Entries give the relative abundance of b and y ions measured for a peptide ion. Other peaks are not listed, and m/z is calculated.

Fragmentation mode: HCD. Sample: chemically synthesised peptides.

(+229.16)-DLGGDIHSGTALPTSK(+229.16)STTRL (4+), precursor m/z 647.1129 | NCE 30
345.197 8 b1
458.281 3 b2
469.251 42 b7(2+)
512.767 24 b8(2+)
541.277 5 b9(2+)
591.801 11 b10(2+)
596.006 45 y15(3+)
610.364 61 y9(2+)
627.320 11 b11(2+)
633.700 34 y16(3+)
666.906 13 y10(2+)
683.862 5 b12(2+)
687.351 100 b5
702.425 13 y11(2+)
752.948 8 y12(2+)
781.459 32 y13(2+)
800.435 37 b6
824.975 68 y14(2+)
893.505 5 y15(2+)
1219.721 5 y9

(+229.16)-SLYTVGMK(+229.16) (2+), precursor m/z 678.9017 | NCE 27
317.202 45 b1
376.276 49 y1
430.286 61 b2
507.316 21 y2
564.338 100 y3
593.350 69 b3
663.406 45 y4
694.397 58 b4
764.454 61 y5
793.466 38 b5
850.487 23 b6
927.517 38 y6
981.528 16 b7
1040.601 17 y7

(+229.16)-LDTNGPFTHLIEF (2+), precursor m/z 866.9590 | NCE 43
166.086 4 y1
343.254 36 b1
458.281 100 b2
559.329 18 b3
606.814 6 b9(2+)
658.356 1 y5
673.372 18 b4
730.393 46 b5
827.446 6 b6
974.514 20 b7
1075.562 18 b8

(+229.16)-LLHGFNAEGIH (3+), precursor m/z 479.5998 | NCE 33
156.077 100 y1
269.161 2 y2
297.202 54 b3(2+)
325.713 48 b4(2+)
326.182 10 y3
343.254 24 b1
399.247 9 b5(2+)
455.225 5 y4
456.269 58 b6(2+)
456.338 83 b2
491.787 29 b7(2+)
526.262 9 y5
556.309 14 b8(2+)
584.819 22 b9(2+)
593.397 12 b3
640.305 12 y6
650.419 14 b4
787.373 2 y7
797.487 2 b5
844.395 12 y8
1168.631 3 b9

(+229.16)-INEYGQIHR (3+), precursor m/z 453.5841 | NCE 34
156.593 5 y2(2+)
175.119 26 y1
213.135 4 y3(2+)
305.675 6 y5(2+)
312.178 27 y2
343.254 17 b1
387.206 3 y6(2+)
425.262 31 y3
457.297 48 b2
553.320 15 y4
586.340 100 b3
610.342 65 y5
749.403 8 b4
773.405 8 y6
806.425 10 b5
934.483 6 b6

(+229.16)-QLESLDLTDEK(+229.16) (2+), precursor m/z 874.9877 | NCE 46
358.229 100 b1
376.276 19 y1
471.313 26 b2
505.318 24 y2
600.355 32 b3
620.345 5 y3
687.387 14 b4
721.393 4 y4
800.472 4 b5
834.477 3 y5
915.498 17 b6
949.504 1 y6